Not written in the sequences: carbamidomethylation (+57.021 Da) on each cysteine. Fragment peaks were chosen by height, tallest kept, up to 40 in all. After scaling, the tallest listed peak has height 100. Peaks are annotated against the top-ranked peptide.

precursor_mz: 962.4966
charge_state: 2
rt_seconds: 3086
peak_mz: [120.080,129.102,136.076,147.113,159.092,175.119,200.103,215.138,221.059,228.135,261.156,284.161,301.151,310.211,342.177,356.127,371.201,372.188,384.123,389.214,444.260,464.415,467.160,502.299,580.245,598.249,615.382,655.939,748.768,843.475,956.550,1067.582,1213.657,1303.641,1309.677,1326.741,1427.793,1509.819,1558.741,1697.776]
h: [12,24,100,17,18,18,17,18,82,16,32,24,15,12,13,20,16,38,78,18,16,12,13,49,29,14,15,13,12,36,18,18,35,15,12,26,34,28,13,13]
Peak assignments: 147.113 -> y1, 261.156 -> y2, 389.214 -> y3, 502.299 -> y4, 615.382 -> y5, 843.475 -> y7, 956.550 -> y8, 1213.657 -> y10, 1326.741 -> y11, 1427.793 -> y12, 221.059 -> b2, 384.123 -> b3, 598.249 -> b5, 129.102 -> y1-H2O, 371.201 -> y3-H2O, 372.188 -> y3-NH3, 1067.582 -> y9-NH3, 580.245 -> b5-H2O, 356.127 -> a3, 215.138 -> int. LT, 228.135 -> int. IN, 342.177 -> int. INN, 136.076 -> Imm-Y
Leading candidate: M[+31.9898]GYLTIEQINNILQNK
Reliability: 85%
Mods: dioxidation on M1 | Calculated mass: 1922.9772 Da | Matched intensity: 74% | Order not fixed by the main ion series: M1-G2, E7-Q8

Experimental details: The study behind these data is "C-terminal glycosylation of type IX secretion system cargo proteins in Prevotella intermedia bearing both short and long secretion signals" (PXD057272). The sample under study is from Prevotella intermedia ATCC 25611 = DSM 20706. Conditions of this sample: strain: ATCC 25611; medium: brain-heart infusion and tryptic soy broth with hemin, vitamin K and cysteine; time: 24 h growth. enzyme=trypsin. For these measurements the instrument was Orbitrap Fusion Lumos.